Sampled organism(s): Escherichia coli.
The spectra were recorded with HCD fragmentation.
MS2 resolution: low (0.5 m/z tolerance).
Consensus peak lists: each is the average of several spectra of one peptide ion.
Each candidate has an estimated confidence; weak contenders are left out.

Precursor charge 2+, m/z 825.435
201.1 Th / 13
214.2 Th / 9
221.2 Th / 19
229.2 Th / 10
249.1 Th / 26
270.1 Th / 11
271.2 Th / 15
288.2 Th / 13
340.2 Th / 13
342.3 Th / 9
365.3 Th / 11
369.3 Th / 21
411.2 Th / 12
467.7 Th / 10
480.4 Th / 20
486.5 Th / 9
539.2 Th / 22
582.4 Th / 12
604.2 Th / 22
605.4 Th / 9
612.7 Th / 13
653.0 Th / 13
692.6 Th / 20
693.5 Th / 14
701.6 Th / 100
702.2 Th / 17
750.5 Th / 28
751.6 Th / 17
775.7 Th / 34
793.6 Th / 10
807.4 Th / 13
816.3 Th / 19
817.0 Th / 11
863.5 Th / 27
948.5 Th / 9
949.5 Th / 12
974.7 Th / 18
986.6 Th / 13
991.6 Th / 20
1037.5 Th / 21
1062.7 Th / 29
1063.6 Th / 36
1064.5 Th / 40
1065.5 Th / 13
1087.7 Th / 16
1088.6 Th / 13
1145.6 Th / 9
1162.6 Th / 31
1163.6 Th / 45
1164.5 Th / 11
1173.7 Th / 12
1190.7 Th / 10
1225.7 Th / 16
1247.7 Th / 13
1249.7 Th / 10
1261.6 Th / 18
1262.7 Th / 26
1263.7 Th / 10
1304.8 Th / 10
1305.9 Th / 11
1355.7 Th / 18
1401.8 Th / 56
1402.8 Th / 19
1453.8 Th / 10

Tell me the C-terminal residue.
Lysine, written K.

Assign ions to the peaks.
701.6  y14++
1401.8  y14
1062.7  y10
750.5  y7
863.5  y8
249.1  b2
480.4  y4
991.6  y9
221.2  a2
1402.8  y14 13C
751.6  y7 13C
693.5  y6
653.0  y13++
1247.7  y12
1173.7  y11-NH3
365.3  y3
1305.9  y13 13C
1304.8  y13
1190.7  y11
229.2  y2-NH3

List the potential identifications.
M(+15.99)TPGGQAQIGNVDL(+6.02)VK
Estimated confidence: confident, 99%